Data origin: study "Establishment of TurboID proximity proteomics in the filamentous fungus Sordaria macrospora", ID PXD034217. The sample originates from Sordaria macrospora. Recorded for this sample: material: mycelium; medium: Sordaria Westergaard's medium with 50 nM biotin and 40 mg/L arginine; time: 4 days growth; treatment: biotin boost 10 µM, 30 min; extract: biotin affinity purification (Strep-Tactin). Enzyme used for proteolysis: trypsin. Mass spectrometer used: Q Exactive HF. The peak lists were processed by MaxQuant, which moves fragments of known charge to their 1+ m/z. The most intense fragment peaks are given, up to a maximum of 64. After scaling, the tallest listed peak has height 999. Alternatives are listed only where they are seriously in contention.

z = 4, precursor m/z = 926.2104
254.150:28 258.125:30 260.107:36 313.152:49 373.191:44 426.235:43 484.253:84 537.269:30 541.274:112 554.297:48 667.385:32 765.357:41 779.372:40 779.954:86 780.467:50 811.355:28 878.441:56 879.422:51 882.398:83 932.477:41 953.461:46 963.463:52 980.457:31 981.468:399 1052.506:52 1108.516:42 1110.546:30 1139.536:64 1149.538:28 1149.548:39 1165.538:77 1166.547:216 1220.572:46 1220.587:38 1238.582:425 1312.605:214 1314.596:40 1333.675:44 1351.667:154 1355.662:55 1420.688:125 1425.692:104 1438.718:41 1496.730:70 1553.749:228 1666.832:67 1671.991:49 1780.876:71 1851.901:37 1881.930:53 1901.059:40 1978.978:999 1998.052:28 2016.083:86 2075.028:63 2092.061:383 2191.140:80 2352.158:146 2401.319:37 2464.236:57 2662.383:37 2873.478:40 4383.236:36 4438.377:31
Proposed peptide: ATLDGHTDAVWALC(cam)VLPTNLGAIFGQTNSHGPPDR
Probability correct: 99%
Modified residues: carbamidomethylation on C14
Elemental formula: C162H249N47O51S
Precursor mass error: +1.9 ppm
Explained intensity: 71%
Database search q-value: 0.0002
Species: Sordaria macrospora
Stretches of unproven order: A1-D8, W11-A12, T27-H30, P32-R35
Interpreted peaks: 258.125 is int WA, 260.107 is int C(cam)V, 313.152 is int PTN, 373.191 is int LC(cam)V, 426.235 is int LPTN, 484.253 is y(4), 541.274 is y(5), 554.297 is int PTNLGA, 811.355 is b(8), 882.398 is b(9), 963.463 is b(10)-H2O, 980.457 is y(9), 981.468 is b(10), 1108.516 is y(10), 1149.538 is b(11)-H2O, 1165.538 is y(11), 1220.572 is b(12)-H2O, 1238.582 is b(12), 1312.605 is y(12), 1351.667 is b(13), 1425.692 is y(13), 1496.730 is y(14), 1553.749 is y(15), 1666.832 is y(16), 1780.876 is y(17), 1881.930 is y(18), 1978.978 is y(19), 2075.028 is y(20)-NH3, 2092.061 is y(20), 2191.140 is y(21), 2464.236 is y(23), 2873.478 is y(27)-H2O